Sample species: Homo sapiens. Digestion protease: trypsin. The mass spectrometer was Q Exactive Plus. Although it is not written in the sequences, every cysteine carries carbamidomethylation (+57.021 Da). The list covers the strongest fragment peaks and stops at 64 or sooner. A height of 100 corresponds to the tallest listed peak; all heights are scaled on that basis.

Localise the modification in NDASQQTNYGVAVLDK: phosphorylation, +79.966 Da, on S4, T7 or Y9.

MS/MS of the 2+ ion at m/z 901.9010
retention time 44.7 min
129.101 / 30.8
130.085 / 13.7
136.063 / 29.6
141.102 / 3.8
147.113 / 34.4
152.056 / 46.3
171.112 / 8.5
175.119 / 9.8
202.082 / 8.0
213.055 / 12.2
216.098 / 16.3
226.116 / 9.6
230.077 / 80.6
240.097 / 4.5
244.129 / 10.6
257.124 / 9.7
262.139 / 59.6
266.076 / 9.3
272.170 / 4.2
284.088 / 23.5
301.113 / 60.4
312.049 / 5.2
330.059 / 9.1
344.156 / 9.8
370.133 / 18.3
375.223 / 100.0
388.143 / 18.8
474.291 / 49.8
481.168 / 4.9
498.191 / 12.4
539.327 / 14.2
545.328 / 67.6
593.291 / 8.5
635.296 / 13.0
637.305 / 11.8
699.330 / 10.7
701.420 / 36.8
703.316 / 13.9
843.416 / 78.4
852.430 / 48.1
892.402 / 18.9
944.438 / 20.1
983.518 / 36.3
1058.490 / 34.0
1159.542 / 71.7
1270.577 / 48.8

The observation of y8 at 944.438 and y9 at 1058.490 is consistent with Y9 and inconsistent with T7. y8 at 944.438, y9 at 1058.490 and y10 at 1159.542 can be matched with the modification on Y9, but not with it on S4. Y9 is the site: NDASQQTNY(+79.97)GVAVLDK.

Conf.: confident, 99%
Assignments: [(129.101, "y1-H2O"), (130.085, "y1-NH3"), (147.113, "y1"), (171.112, "internal VA"), (202.082, "a2"), (216.098, "internal SQ"), (230.077, "b2"), (244.129, "y2-H2O"), (257.124, "internal QQ"), (262.139, "y2"), (284.088, "b3-NH3"), (301.113, "b3"), (344.156, "internal SQQ"), (370.133, "b4-H2O"), (375.223, "y3"), (388.143, "b4"), (474.291, "y4"), (498.191, "b5-H2O"), (545.328, "y5"), (635.296, "y11-H2O++"), (699.330, "y12-H2O++"), (701.420, "y7"), (944.438, "y8"), (1058.490, "y9"), (1159.542, "y10"), (1270.577, "y11-NH3")]